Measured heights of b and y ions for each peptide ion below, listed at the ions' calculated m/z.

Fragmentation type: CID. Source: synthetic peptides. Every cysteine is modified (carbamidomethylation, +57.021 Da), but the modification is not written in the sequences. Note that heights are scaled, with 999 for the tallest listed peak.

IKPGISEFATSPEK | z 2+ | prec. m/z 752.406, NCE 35
242.186 = 44 "b2"
276.155 = 1 "y2"
339.239 = 1 "b3"
363.213 = 1 "b7^2"
373.208 = 23 "y3"
390.200 = 2 "y7^2"
396.261 = 7 "b4"
436.747 = 1 "b8^2"
460.240 = 27 "y4"
472.266 = 1 "b9^2"
498.238 = 1 "y9^2"
509.345 = 7 "b5"
561.288 = 13 "y5"
566.306 = 1 "b11^2"
583.290 = 1 "y11^2"
596.377 = 4 "b6"
631.817 = 999 "y12^2"
632.325 = 999 "y6"
679.354 = 6 "b13^2"
695.864 = 78 "y13^2"
725.419 = 7 "b7"
779.393 = 32 "y7"
872.488 = 8 "b8"
908.436 = 17 "y8"
943.525 = 8 "b9"
995.468 = 88 "y9"
1044.572 = 14 "b10"
1108.552 = 12 "y10"
1131.604 = 21 "b11"
1165.573 = 22 "y11"
1228.657 = 1 "b12"
1262.626 = 779 "y12"
1357.700 = 12 "b13"

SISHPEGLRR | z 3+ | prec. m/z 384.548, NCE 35
166.114 = 1 "y2^2"
175.119 = 10 "y1"
201.123 = 56 "b2"
213.111 = 1 "b4^2"
251.166 = 37 "y4^2"
288.155 = 8 "b3"
315.688 = 1 "y5^2"
326.158 = 1 "b6^2"
331.220 = 4 "y2"
354.669 = 2 "b7^2"
364.214 = 130 "y6^2"
411.211 = 1 "b8^2"
425.214 = 11 "b4"
432.744 = 65 "y7^2"
444.304 = 1 "y3"
476.260 = 999 "y8^2"
489.262 = 7 "b9^2"
501.326 = 4 "y4"
522.267 = 1 "b5"
532.802 = 11 "y9^2"
630.368 = 1 "y5"
651.310 = 8 "b6"
708.331 = 1 "b7"
727.421 = 7 "y6"
821.415 = 1 "b8"
864.480 = 1 "y7"

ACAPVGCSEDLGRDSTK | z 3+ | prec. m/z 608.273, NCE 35
232.075 = 59 "b2"
248.160 = 1 "y2"
303.112 = 72 "b3"
332.175 = 1 "y6^2"
335.193 = 5 "y3"
388.717 = 10 "y7^2"
400.165 = 1 "b4"
446.230 = 1 "y8^2"
450.219 = 1 "y4"
499.233 = 8 "b5"
510.751 = 3 "y9^2"
554.267 = 4 "y10^2"
556.255 = 3 "b6"
634.283 = 6 "y11^2"
662.794 = 47 "y12^2"
663.342 = 47 "y6"
712.328 = 10 "y13^2"
716.285 = 2 "b7"
744.814 = 4 "b14^2"
760.854 = 999 "y14^2"
776.426 = 10 "y7"
788.330 = 9 "b15^2"
796.373 = 898 "y15^2"
803.317 = 1 "b8"
876.388 = 6 "y16^2"
891.453 = 1 "y8"
932.360 = 1 "b9"
1020.496 = 1 "y9"
1047.387 = 2 "b10"
1107.528 = 1 "y10"
1160.471 = 1 "b11"
1217.493 = 1 "b12"
1324.580 = 1 "y12"

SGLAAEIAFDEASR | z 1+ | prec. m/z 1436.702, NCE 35
400.219 = 2 "b5"
462.231 = 725 "y4"
529.262 = 55 "b6"
577.258 = 94 "y5"
642.346 = 59 "b7"
713.383 = 85 "b8"
724.326 = 61 "y6"
795.363 = 131 "y7"
860.451 = 44 "b9"
908.447 = 999 "y8"
975.478 = 48 "b10"
1037.490 = 98 "y9"
1104.521 = 34 "b11"
1108.527 = 127 "y10"
1175.558 = 36 "b12"
1179.564 = 191 "y11"
1262.590 = 31 "b13"
1292.648 = 270 "y12"
1349.670 = 58 "y13"

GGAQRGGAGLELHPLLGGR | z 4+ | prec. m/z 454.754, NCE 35
145.085 = 1 "y3^2"
175.119 = 2 "y1"
186.087 = 47 "b3"
201.627 = 1 "y4^2"
232.140 = 1 "y2"
235.627 = 15 "b5^2"
250.485 = 9 "y7^3"
258.169 = 1 "y5^2"
264.138 = 29 "b6^2"
288.180 = 1 "y8^3"
289.162 = 31 "y3"
292.649 = 26 "b7^2"
306.695 = 122 "y6^2"
314.146 = 98 "b4"
328.167 = 112 "b8^2"
331.194 = 4 "y9^3"
356.678 = 64 "b9^2"
368.889 = 96 "y10^3"
375.224 = 32 "y7^2"
387.896 = 117 "y11^3"
402.211 = 73 "b13^3"
402.246 = 73 "y4"
411.575 = 97 "y12^3"
413.220 = 146 "b10^2"
430.582 = 6 "y13^3"
431.767 = 330 "y8^2"
449.589 = 1 "y14^3"
470.247 = 32 "b5"
472.257 = 10 "b15^3"
477.741 = 104 "b11^2"
496.288 = 366 "y9^2"
501.623 = 247 "y15^3"
515.330 = 11 "y5"
527.268 = 32 "b6"
528.958 = 1 "b17^3"
534.283 = 13 "b12^2"
544.309 = 999 "y16^3"
547.966 = 4 "b18^3"
552.830 = 226 "y10^2"
567.988 = 896 "y17^3"
581.341 = 672 "y11^2"
584.290 = 69 "b7"
586.996 = 19 "y18^3"
602.813 = 89 "b13^2"
612.383 = 120 "y6"
616.859 = 132 "y12^2"
645.370 = 42 "y13^2"
651.339 = 1 "b14^2"
655.327 = 95 "b8"
673.881 = 76 "y14^2"
707.881 = 8 "b15^2"
712.349 = 42 "b9"
749.442 = 11 "y7"
825.433 = 6 "b10"
851.479 = 1 "y17^2"
954.475 = 1 "b11"
991.568 = 1 "y9"
1067.559 = 5 "b12"

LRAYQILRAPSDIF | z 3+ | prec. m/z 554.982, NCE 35
166.086 = 43 "y1"
171.118 = 1 "b3^2"
279.170 = 4 "y2"
316.679 = 2 "b5^2"
341.230 = 1 "b3"
373.221 = 4 "b6^2"
394.197 = 1 "y3"
403.214 = 1 "y7^2"
429.763 = 6 "b7^2"
459.756 = 1 "y8^2"
481.229 = 2 "y4"
504.293 = 1 "b4"
507.814 = 17 "b8^2"
516.298 = 1 "y9^2"
543.333 = 14 "b9^2"
578.282 = 6 "y5"
580.327 = 1 "y10^2"
591.859 = 1 "b10^2"
632.352 = 2 "b5"
635.375 = 3 "b11^2"
649.319 = 7 "y6"
661.859 = 1 "y11^2"
692.888 = 181 "b12^2"
697.377 = 1 "y12^2"
745.436 = 1 "b6"
749.430 = 999 "b13^2"
775.428 = 1 "y13^2"
805.420 = 3 "y7"
858.520 = 1 "b7"
918.504 = 2 "y8"
1031.588 = 1 "y9"

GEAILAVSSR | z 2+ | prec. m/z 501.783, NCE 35
175.119 = 89 "y1"
187.071 = 112 "b2"
258.108 = 221 "b3"
260.148 = 9 "y5^2"
262.151 = 582 "y2"
316.690 = 5 "y6^2"
349.183 = 659 "y3"
371.193 = 460 "b4"
373.232 = 31 "y7^2"
408.751 = 111 "y8^2"
448.251 = 580 "y4"
473.272 = 72 "y9^2"
484.277 = 999 "b5"
519.289 = 782 "y5"
555.314 = 491 "b6"
632.373 = 930 "y6"
654.382 = 602 "b7"
741.414 = 355 "b8"
745.457 = 173 "y7"
816.494 = 179 "y8"
828.446 = 51 "b9"
945.536 = 1 "y9"

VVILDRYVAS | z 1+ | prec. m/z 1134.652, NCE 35
425.312 = 17 "b4"
439.219 = 5 "y4"
540.339 = 28 "b5"
595.320 = 841 "y5"
696.440 = 298 "b6"
710.347 = 44 "y6"
823.431 = 33 "y7"
859.504 = 96 "b7"
936.515 = 40 "y8"
958.572 = 196 "b8"
1029.609 = 999 "b9"
1035.583 = 19 "y9"

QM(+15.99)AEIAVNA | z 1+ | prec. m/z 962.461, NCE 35
276.101 = 5 "b2"
303.166 = 4 "y3"
347.138 = 22 "b3"
374.203 = 12 "y4"
476.181 = 83 "b4"
487.287 = 37 "y5"
589.265 = 229 "b5"
616.330 = 26 "y6"
660.302 = 325 "b6"
687.367 = 42 "y7"
759.371 = 999 "b7"
834.403 = 13 "y8"
873.413 = 428 "b8"

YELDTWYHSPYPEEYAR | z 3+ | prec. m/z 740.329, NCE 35
246.156 = 2 "y2"
293.113 = 125 "b2"
334.156 = 1 "y5^2"
382.682 = 74 "y6^2"
406.197 = 19 "b3"
409.219 = 10 "y3"
464.214 = 5 "y7^2"
512.740 = 10 "y8^2"
521.224 = 24 "b4"
538.262 = 24 "y4"
554.740 = 5 "b8^2"
556.256 = 23 "y9^2"
598.256 = 16 "b9^2"
622.272 = 14 "b5"
624.786 = 19 "y10^2"
646.783 = 12 "b10^2"
667.305 = 24 "y5"
706.318 = 79 "y11^2"
764.357 = 170 "y6"
776.841 = 8 "b12^2"
799.357 = 83 "y12^2"
808.351 = 19 "b6"
841.362 = 24 "b13^2"
849.881 = 146 "y13^2"
905.883 = 6 "b14^2"
907.394 = 267 "y14^2"
927.421 = 12 "y7"
963.936 = 999 "y15^2"
971.415 = 6 "b7"
987.415 = 3 "b15^2"
1022.934 = 5 "b16^2"
1024.473 = 47 "y8"
1028.458 = 72 "y16^2"
1108.473 = 9 "b8"
1111.505 = 23 "y9"
1195.505 = 11 "b9"
1248.564 = 6 "y10"
1292.558 = 4 "b10"
1411.628 = 1 "y11"
1455.622 = 30 "b11"
1681.717 = 1 "b13"

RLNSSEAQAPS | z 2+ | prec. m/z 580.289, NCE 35
203.103 = 334 "y2"
270.192 = 4 "b2"
274.140 = 113 "y3"
344.175 = 1 "b6^2"
379.693 = 2 "b7^2"
384.235 = 12 "b3"
402.198 = 16 "y4"
443.723 = 17 "b8^2"
471.267 = 26 "b4"
473.235 = 20 "y5"
479.241 = 203 "b9^2"
527.767 = 149 "b10^2"
558.299 = 23 "b5"
602.278 = 7 "y6"
687.342 = 40 "b6"
689.310 = 5 "y7"
758.379 = 43 "b7"
776.342 = 4 "y8"
886.438 = 278 "b8"
890.385 = 6 "y9"
957.475 = 999 "b9"
1003.469 = 1 "y10"

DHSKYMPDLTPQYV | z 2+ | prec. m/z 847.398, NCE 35
253.093 = 57 "b2"
281.150 = 16 "y2"
340.125 = 28 "b3"
409.208 = 34 "y3"
430.192 = 7 "b7^2"
468.220 = 41 "b4"
506.261 = 763 "y4"
594.771 = 27 "b10^2"
607.309 = 291 "y5"
631.283 = 70 "b5"
643.298 = 22 "b11^2"
720.393 = 47 "y6"
721.355 = 48 "y12^2"
762.324 = 654 "b6"
789.885 = 999 "y13^2"
835.420 = 16 "y7"
859.377 = 18 "b7"
932.472 = 551 "y8"
974.404 = 77 "b8"
1063.513 = 50 "y9"
1087.488 = 219 "b9"
1188.535 = 527 "b10"
1226.576 = 29 "y10"
1285.588 = 5 "b11"
1354.671 = 20 "y11"
1413.647 = 10 "b12"
1441.703 = 31 "y12"

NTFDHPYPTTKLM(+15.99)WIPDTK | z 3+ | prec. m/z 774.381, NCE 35
216.098 = 1 "b2"
248.160 = 388 "y2"
287.166 = 8 "y5^2"
308.130 = 21 "b5^2"
363.166 = 33 "b3"
363.187 = 33 "y3"
380.205 = 26 "y6^2"
438.188 = 18 "b7^2"
460.240 = 363 "y4"
478.193 = 80 "b4"
510.265 = 77 "y8^2"
537.238 = 30 "b9^2"
573.324 = 94 "y5"
574.313 = 101 "y9^2"
615.252 = 472 "b5"
651.809 = 78 "b11^2"
675.360 = 108 "y11^2"
708.351 = 193 "b12^2"
712.305 = 83 "b6"
723.887 = 186 "y12^2"
759.404 = 487 "y6"
781.869 = 36 "b13^2"
805.418 = 40 "y13^2"
853.945 = 470 "y14^2"
874.909 = 161 "b14^2"
875.368 = 405 "b7"
906.439 = 199 "y7"
931.451 = 999 "b15^2"
972.421 = 43 "b8"
979.977 = 124 "b16^2"
979.988 = 124 "y16^2"
1019.523 = 206 "y8"
1053.522 = 175 "y17^2"
1073.469 = 99 "b9"
1088.014 = 124 "b18^2"
1104.046 = 50 "y18^2"
1147.618 = 34 "y9"
1174.516 = 153 "b10"
1248.666 = 72 "y10"
1302.611 = 90 "b11"
1349.713 = 10 "y11"
1415.695 = 22 "b12"
1446.766 = 18 "y12"
1562.731 = 7 "b13"
1609.829 = 1 "y13"
1748.810 = 4 "b14"

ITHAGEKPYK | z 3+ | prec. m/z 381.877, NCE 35
147.113 = 19 "y1"
176.603 = 2 "b3^2"
204.118 = 18 "y3^2"
212.121 = 1 "b4^2"
215.139 = 96 "b2"
268.166 = 17 "y4^2"
305.153 = 7 "b6^2"
310.176 = 34 "y2"
332.687 = 19 "y5^2"
352.198 = 31 "b3"
361.198 = 82 "y6^2"
369.201 = 87 "b7^2"
396.716 = 64 "y7^2"
407.229 = 77 "y3"
465.246 = 999 "y8^2"
499.259 = 48 "b9^2"
515.769 = 778 "y9^2"
535.324 = 19 "y4"
609.299 = 33 "b6"
664.366 = 6 "y5"
721.388 = 15 "y6"
737.394 = 4 "b7"
792.425 = 27 "y7"